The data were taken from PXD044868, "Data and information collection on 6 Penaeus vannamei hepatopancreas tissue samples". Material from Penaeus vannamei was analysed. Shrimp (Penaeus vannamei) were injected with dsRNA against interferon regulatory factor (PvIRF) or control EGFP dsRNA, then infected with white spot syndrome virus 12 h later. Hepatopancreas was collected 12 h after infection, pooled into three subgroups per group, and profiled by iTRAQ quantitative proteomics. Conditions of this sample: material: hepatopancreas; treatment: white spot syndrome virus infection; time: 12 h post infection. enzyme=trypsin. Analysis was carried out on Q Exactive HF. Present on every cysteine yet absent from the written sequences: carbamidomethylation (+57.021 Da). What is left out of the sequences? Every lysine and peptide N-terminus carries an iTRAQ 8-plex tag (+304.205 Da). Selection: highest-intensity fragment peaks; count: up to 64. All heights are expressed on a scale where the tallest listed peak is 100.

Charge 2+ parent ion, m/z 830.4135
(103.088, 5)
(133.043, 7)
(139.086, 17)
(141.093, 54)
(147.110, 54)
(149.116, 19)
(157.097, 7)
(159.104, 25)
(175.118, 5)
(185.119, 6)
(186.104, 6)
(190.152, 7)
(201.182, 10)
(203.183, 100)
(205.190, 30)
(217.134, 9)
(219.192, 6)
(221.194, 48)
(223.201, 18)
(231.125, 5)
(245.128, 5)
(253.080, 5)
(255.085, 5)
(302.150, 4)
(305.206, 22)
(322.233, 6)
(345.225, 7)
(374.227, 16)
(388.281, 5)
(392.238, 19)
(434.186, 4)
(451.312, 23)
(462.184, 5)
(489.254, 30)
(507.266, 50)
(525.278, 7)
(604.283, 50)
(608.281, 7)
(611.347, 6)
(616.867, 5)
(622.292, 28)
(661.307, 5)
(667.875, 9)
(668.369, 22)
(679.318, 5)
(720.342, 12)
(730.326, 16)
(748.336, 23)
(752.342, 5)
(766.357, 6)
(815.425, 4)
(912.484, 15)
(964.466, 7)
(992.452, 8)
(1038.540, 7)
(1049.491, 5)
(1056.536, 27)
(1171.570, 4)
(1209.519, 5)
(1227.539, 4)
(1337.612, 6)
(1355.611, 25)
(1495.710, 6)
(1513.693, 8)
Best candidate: SDN[Ammonia-loss]GSPFGCK
Probability: 90%
Modified residues: ammonia loss on N3 | Elemental formula: C57[13C]14H110N18[15N]2O23S | Theoretical neutral mass: 1658.8184 Da | Precursor mass error: -3.6 ppm | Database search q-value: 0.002
Ions assigned: 133.043 (imm. C(cam)) | 302.150 (int(PFG)) | 392.238 (b1) | 451.312 (y1) | 489.254 (b2-H2O) | 507.266 (b2) | 604.283 (b3) | 611.347 (y2) | 661.307 (b4) | 668.369 (y3) | 720.342 (a5) | 730.326 (b5-H2O) | 748.336 (b5) | 815.425 (y4) | 912.484 (y5) | 964.466 (a7) | 992.452 (b7) | 1038.540 (y7-H2O) | 1049.491 (b8) | 1056.536 (y7) | 1209.519 (b9)